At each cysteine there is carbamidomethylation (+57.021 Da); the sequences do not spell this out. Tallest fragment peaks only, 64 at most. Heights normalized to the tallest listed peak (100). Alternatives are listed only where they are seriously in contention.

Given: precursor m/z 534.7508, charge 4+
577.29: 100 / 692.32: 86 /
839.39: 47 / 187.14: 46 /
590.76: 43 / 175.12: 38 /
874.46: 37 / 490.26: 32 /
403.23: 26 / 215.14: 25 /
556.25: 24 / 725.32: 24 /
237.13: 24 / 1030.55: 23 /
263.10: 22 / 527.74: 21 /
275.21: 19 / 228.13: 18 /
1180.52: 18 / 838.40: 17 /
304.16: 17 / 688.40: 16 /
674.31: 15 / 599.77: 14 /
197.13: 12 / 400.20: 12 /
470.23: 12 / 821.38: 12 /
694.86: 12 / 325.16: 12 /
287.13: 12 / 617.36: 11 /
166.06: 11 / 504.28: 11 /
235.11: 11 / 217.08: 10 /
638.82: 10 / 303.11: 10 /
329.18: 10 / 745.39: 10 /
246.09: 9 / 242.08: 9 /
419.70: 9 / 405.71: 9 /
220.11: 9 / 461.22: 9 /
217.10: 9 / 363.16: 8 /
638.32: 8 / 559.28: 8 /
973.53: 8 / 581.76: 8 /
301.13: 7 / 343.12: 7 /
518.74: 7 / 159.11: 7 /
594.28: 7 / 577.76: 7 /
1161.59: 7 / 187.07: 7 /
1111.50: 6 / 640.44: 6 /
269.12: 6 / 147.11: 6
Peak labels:
- 577.29: y5
- 692.32: y6
- 839.39: y7
- 590.76: b11-H2O(2+)
- 175.12: y1
- 490.26: y4
- 403.23: y3
- 556.25: b10(2+)
- 725.32: b6
- 237.13: b2
- 263.10: int(FD)
- 527.74: b9(2+)
- 1180.52: b11-H2O
- 838.40: b7
- 304.16: y2
- 674.31: y6-H2O
- 599.77: b11(2+)
- 400.20: b3
- 470.23: b8(2+)
- 821.38: y7-H2O
- 287.13: y2-NH3
- 235.11: int(FD-CO)
- 217.08: int(TD)
- 419.70: b7(2+)
- 461.22: b8-H2O(2+)
- 363.16: b6(2+)
- 559.28: y5-H2O
- 301.13: int(HY)
- 518.74: b9-H2O(2+)
- 594.28: b5
- 1111.50: b10
Sequences that fit:
  VHYHGMLTDGSVFDSSVER	99%
Modified residues: none
Bond coverage: 16 of 18
Source protein: Peptidyl-prolyl cis-trans isomerase (fklB, B6ELM8)
Precursor neutral mass: 2134.974 Da
Residues the ladder does not order: V1-H2, H4-G5
Likely also present: ITLNMGVGEAINDKK [z=3] - y1 147.11, b2 215.14, y2 275.21, y4 504.28, y5 617.36, y6 688.40, y8 874.46, y9 973.53, y10 1030.55, y11 1161.59

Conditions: The sample was sourced from Aliivibrio salmonicida LFI1238. Recorded for this sample: strain: LFI1238; medium: minimal medium with 1% beta-chitin as sole carbon source; time: mid-exponential phase. The protease here was trypsin. Measured on Q Exactive (HCD).